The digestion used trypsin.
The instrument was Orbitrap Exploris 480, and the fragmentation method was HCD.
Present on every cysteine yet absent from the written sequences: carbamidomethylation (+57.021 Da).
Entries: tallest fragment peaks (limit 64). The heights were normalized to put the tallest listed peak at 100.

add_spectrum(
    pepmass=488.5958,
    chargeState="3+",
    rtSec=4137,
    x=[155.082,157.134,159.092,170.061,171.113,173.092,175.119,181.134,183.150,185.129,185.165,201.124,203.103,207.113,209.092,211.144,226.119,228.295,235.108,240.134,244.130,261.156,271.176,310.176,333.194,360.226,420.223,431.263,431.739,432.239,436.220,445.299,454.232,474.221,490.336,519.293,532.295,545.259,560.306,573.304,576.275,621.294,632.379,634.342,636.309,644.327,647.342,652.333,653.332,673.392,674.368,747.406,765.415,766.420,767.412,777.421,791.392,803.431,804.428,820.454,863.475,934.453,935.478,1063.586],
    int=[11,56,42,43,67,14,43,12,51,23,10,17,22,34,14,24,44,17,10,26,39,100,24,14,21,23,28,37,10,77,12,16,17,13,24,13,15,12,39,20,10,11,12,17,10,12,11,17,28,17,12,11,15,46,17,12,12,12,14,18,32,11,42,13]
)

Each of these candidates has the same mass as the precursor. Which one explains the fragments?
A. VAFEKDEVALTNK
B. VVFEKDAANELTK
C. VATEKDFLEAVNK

Candidate C: VATEKDFLEAVNK.

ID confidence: firm
Fragment ions:
m/z 171.113: b2
m/z 244.130: y2-NH3
m/z 261.156: y2
m/z 360.226: y3
m/z 431.263: y4
m/z 474.221: int. TEKD
m/z 532.295: y9²⁺
m/z 560.306: y5
m/z 644.327: b6
m/z 647.342: y11²⁺
m/z 673.392: y6
m/z 791.392: b7
m/z 803.431: y7-NH3
m/z 820.454: y7
m/z 935.478: y8
m/z 1063.586: y9